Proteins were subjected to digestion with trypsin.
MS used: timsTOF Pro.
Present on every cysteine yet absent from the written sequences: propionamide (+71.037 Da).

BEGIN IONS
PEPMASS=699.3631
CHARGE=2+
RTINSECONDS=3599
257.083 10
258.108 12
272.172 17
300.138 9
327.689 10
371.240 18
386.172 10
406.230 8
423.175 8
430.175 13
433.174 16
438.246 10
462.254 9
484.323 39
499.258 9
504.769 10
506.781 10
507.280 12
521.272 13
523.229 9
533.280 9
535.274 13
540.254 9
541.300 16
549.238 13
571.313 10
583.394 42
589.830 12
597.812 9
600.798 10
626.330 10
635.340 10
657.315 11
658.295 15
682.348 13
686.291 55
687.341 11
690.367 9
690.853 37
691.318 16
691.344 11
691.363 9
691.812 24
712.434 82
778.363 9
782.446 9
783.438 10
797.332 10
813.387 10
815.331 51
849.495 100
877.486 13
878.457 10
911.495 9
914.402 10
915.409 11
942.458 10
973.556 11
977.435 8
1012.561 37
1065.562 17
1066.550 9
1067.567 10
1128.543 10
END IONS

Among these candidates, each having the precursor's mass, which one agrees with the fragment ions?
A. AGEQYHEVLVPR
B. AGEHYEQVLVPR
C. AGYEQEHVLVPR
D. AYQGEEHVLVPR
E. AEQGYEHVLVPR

Answer: A

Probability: 99%
Interpreted peaks: 258.108 -> b3, 272.172 -> y2, 371.240 -> y3, 386.172 -> b4, 430.175 -> int(YHE), 484.323 -> y4, 506.781 -> y8++, 507.280 -> y8++ isotope, 549.238 -> b5, 583.394 -> y5, 626.330 -> y10-H2O++, 635.340 -> y10++, 658.295 -> a6, 686.291 -> b6, 690.367 -> prec-H2O++, 690.853 -> prec-NH3++, 712.434 -> y6, 797.332 -> b7-H2O, 815.331 -> b7, 849.495 -> y7, 914.402 -> b8, 915.409 -> b8 isotope, 1012.561 -> y8